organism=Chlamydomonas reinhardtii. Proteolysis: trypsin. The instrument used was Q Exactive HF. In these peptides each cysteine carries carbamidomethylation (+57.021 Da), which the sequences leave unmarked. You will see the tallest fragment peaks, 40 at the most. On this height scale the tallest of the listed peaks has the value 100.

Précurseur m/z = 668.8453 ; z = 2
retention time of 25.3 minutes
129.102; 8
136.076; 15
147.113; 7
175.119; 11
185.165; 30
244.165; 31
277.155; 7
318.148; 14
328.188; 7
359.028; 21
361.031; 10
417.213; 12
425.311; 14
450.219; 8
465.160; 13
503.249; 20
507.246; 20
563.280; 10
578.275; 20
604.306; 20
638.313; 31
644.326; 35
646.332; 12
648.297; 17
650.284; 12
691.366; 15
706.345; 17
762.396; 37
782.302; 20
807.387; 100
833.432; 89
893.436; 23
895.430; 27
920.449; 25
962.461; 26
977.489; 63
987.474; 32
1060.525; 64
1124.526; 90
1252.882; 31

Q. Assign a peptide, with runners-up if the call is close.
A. IVM[Oxidation]GLYGEDVPK (almost certain, 99%)

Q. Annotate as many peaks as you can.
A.
- 147.113: y1 +K
- 244.165: y2 +P
- 644.326: y6
- 807.387: y7 +Y
- 977.489: y9 +GL
- 1124.526: y10 +M[Oxidation]
- 417.213: b4
- 129.102: y1-H2O
- 1060.525: y10-CH4SO
- 185.165: a2
- 318.148: int(M[Oxidation]GL)
- 465.160: int(YGED)
- 136.076: imm. Y
Probable second peptide in the scan: VLYEAALAGSDTK/2 at m/z 669.35, with y4 450.219, y6 578.275, y8 762.396, y9 833.432